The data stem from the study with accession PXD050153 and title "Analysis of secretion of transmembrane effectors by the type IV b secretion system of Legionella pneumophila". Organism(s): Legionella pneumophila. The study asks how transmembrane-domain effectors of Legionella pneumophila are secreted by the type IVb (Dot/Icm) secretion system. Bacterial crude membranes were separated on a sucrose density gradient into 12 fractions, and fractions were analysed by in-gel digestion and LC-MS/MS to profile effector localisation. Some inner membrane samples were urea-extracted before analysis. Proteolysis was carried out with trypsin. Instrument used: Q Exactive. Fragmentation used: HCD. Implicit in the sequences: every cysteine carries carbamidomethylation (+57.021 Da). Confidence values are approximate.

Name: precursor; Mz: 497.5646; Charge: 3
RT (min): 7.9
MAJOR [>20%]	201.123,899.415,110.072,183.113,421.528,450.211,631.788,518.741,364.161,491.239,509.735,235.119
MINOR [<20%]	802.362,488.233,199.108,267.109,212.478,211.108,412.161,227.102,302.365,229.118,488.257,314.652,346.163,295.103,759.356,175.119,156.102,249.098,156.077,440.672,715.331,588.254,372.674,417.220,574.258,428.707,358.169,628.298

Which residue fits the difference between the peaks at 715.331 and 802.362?
The gap comes to 87.031. The residue that fits is serine (S), residue mass 87.032.

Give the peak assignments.
110.072  imm. H
175.119  y1
199.108  internal-PE-CO
201.123  a2
211.108  b2-H2O
227.102  internal-PE
229.118  b2
235.119  internal-HP
249.098  internal-EH-H2O
267.109  internal-EH
314.652  y5++
358.169  y6++
364.161  internal-PEH
421.528  y11+++
450.211  y8++
491.239  y4
509.735  y9-H2O++
518.741  y9++
574.258  b5-H2O
628.298  y5
631.788  y11++
715.331  y6
802.362  y7
899.415  y8

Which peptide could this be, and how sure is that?
EVPEHPSSHGCVR, probability 0.99